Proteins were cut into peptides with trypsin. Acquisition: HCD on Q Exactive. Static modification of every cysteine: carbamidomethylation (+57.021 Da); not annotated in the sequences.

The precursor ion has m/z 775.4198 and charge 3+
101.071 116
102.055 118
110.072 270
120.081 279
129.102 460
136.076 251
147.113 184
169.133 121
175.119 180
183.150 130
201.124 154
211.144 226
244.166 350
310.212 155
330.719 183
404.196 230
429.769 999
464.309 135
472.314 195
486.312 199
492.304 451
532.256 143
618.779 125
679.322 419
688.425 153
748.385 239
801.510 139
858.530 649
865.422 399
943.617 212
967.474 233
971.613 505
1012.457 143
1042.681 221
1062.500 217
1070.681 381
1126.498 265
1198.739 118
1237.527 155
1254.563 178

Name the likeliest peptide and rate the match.
RVHVPVLGLVQNM(+15.99)SVFQCPK
Assignment confidence: very high
Other contenders: none found

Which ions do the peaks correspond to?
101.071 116 imm. Q
102.055 118 n/a
110.072 270 imm. H
120.081 279 b(2)-NH3++
129.102 460 y(1)-H2O
136.076 251 n/a
147.113 184 y(1)
169.133 121 n/a
175.119 180 n/a
183.150 130 n/a
201.124 154 n/a
211.144 226 n/a
244.166 350 y(2)
310.212 155 int(PVL)
330.719 183 n/a
404.196 230 y(3)
429.769 999 b(8)++
464.309 135 a(4)
472.314 195 n/a
486.312 199 b(9)++
492.304 451 b(4)
532.256 143 y(4)
618.779 125 y(10)-H2O++
679.322 419 y(5)
688.425 153 b(6)
748.385 239 n/a
801.510 139 b(7)
858.530 649 b(8)
865.422 399 y(7)
943.617 212 a(9)
967.474 233 n/a
971.613 505 b(9)
1012.457 143 y(8)
1042.681 221 a(10)
1062.500 217 y(9)-CH4SO
1070.681 381 b(10)
1126.498 265 y(9)
1198.739 118 b(11)
1237.527 155 y(10)-NH3
1254.563 178 y(10)

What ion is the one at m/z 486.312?
The peak at m/z 486.312 comes from b(9)++, that is, the first 9 residues (RVHVPVLGL), charge 2+.

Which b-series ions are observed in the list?
b4, b6, b7, b8, b9, b10 and b11.